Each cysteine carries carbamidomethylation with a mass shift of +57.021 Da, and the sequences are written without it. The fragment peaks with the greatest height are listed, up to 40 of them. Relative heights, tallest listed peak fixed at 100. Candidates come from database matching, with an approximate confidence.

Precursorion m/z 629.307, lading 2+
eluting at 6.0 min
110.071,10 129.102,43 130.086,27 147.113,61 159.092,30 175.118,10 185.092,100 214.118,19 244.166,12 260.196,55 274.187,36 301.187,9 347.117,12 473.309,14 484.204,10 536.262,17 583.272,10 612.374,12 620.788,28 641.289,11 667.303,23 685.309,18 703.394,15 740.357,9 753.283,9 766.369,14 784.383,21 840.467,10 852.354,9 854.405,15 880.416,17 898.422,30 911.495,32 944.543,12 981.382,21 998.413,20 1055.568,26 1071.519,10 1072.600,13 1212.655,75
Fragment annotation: {"147.113": "y1", "260.196": "y2", "129.102": "y1-H2O", "911.495": "y8", "159.092": "imm(W)", "620.788": "p-NH3^2", "130.086": "y1-NH3", "981.382": "b8-NH3", "998.413": "b8", "536.262": "y9^2", "703.394": "y6", "347.117": "b2", "840.467": "y7", "1071.519": "y9", "110.071": "imm(H)", "852.354": "b7-NH3", "753.283": "b6-NH3"}
Best hit: WCAHTNVELK (99%)
Mods: only the fixed ones
Chemical formula: C55H84N16O16S
Calculated monoisotopic mass: 1256.5972 Da
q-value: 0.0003
Observed mass: 1256.599 Da

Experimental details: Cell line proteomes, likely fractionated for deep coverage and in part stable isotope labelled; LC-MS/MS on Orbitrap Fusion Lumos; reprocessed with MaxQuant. Digestion enzyme: trypsin. For these measurements the instrument was Orbitrap Fusion Lumos.